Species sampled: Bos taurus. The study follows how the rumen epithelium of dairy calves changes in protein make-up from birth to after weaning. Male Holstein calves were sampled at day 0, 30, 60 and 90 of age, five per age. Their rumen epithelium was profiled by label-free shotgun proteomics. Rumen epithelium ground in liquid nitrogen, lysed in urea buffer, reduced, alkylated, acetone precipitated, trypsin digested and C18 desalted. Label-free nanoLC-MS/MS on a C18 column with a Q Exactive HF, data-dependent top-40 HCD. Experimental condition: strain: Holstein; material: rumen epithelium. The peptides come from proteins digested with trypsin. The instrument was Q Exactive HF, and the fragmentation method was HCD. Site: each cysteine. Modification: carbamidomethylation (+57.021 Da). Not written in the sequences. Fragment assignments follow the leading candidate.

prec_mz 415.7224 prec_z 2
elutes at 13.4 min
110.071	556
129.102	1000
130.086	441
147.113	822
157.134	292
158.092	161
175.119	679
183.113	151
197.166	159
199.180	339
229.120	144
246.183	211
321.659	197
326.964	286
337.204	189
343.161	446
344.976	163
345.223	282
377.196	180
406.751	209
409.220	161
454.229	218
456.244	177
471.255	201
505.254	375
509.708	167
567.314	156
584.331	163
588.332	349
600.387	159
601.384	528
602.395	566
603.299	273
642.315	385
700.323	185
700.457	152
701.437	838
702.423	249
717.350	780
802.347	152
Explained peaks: 175.119 [y1 +R], 345.223 [y3 +LG], 603.299 [y5 +EE], 717.350 [y6 +N], 158.092 [y1-17], 229.120 [y4-17^2], 700.323 [y6-17]
Top candidate: LNEELGR (prob. 95%)
Calculated mass: 829.4294 Da
Mass error: +1.0 ppm
Cleavages seen: 4 of 6
Source protein: CAP-Gly domain containing linker protein 1 (CLIP1, A0A3Q1MMB2)
Residues: 1959-1965
Protein's organism: Bos taurus
Another precursor seems to contribute: LLDTCHQAMR/3 at m/z 415.53, with 377.196 [y3], 505.254 [y4], 642.315 [y5], 802.347 [y6]